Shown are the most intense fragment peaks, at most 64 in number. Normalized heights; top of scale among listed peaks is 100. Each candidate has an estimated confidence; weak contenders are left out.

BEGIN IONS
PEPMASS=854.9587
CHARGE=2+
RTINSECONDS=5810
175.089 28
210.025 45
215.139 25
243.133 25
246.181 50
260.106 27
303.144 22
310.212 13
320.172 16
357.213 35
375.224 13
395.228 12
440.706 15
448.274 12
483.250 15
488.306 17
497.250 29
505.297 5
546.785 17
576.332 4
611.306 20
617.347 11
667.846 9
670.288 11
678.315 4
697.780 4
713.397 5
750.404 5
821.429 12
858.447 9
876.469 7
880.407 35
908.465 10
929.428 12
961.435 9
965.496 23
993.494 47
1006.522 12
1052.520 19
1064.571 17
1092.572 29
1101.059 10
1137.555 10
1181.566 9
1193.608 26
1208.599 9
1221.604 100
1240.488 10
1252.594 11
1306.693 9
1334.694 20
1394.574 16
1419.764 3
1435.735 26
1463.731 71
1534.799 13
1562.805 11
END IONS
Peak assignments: {"215.139": "internal EI-CO", "243.133": "internal EI", "246.181": "y2", "303.144": "b2-NH3", "320.172": "b2", "357.213": "y3-H2O", "375.224": "y3", "440.706": "b6^2", "488.306": "y4", "497.250": "b7^2", "546.785": "b8^2", "611.306": "b9^2", "617.347": "y5", "667.846": "b10^2", "880.407": "b6", "965.496": "a7", "993.494": "b7", "1064.571": "a8", "1092.572": "b8", "1193.608": "a9", "1221.604": "b9", "1306.693": "a10", "1334.694": "b10", "1435.735": "a11", "1463.731": "b11", "1534.799": "a12", "1562.805": "b12"}
Assignment: YRYPWNIVEIEVK, 99%
Calculated mass: 1707.8984 Da
Precursor error: +2.6 ppm
Bonds covered: 8 of 12
From protein: Coagulation factor XIII B chain isoform X1 (LOC106560552, A0ABM3CBD8)
Order not shown by the fragments: Y1-R2, Y3-N6

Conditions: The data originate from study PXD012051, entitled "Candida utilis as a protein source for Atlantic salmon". The biological source of the sample is Salmo salar. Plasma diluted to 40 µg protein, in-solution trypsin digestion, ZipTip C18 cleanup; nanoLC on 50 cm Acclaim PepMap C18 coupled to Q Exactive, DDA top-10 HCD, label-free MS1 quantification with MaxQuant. The sample: material: blood plasma. Cleavage enzyme: trypsin. Instrument: Q Exactive.